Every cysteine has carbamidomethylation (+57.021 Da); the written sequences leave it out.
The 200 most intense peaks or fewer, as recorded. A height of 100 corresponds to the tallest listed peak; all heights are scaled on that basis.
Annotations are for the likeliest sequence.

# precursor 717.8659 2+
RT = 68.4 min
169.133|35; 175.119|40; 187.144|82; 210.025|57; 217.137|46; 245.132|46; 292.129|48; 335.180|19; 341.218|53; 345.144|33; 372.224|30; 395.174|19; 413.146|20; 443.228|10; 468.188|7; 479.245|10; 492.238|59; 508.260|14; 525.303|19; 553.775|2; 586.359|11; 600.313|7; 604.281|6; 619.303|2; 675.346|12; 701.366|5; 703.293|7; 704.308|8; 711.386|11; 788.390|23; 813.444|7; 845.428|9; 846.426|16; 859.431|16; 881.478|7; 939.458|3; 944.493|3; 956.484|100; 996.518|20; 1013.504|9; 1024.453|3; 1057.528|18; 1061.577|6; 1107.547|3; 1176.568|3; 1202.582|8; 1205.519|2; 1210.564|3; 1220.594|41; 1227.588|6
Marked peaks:
956.484 y(8)+
187.144 a(2)+
1220.594 y(10)+
175.119 y(1)+
788.390 y(6)+
1057.528 y(9)+
859.431 y(7)+
479.245 b(4)+
1202.582 y(10)-H2O+
600.313 y(4)+
701.366 y(5)+
939.458 y(8)-NH3+
Call: TIYTPASTVYYR (confident)
Mass error: -1.3 ppm
Bond coverage: 8 of 11
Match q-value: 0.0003
Precursor neutral mass: 1433.717 Da
Residues whose order the peaks leave open: T1-I2, V9-Y11

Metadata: The biological material was derived from Salmo salar. Sample conditions: material: blood plasma. Enzyme used for proteolysis: trypsin. Measurements were performed with Q Exactive as the instrument.